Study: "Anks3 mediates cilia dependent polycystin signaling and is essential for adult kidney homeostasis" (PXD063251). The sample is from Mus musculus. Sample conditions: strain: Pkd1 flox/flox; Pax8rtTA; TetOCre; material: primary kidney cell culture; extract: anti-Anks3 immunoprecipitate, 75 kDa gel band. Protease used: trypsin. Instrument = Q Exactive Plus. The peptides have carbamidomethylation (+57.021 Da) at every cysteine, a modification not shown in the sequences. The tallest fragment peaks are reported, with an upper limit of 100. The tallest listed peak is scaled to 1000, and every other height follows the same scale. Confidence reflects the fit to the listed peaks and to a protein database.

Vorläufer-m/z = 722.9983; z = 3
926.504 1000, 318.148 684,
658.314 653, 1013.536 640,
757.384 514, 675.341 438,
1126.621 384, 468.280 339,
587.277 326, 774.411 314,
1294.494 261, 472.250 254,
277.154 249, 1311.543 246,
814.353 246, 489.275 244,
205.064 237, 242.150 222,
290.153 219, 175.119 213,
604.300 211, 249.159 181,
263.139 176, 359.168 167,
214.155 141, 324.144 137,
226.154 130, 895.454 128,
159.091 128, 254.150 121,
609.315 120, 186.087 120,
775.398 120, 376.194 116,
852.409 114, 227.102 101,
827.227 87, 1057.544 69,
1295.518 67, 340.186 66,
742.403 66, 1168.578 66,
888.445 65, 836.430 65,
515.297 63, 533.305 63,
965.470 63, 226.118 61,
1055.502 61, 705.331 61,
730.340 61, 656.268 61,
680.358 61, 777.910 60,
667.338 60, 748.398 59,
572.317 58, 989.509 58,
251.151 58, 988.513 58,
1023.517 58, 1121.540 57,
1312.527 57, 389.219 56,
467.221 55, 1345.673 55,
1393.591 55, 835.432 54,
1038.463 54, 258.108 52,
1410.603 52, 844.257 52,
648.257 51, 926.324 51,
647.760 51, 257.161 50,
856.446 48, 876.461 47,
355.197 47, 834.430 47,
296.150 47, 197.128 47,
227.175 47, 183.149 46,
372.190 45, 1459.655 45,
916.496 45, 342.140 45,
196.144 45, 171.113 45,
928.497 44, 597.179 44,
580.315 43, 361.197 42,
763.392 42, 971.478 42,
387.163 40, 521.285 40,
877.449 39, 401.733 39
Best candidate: unknown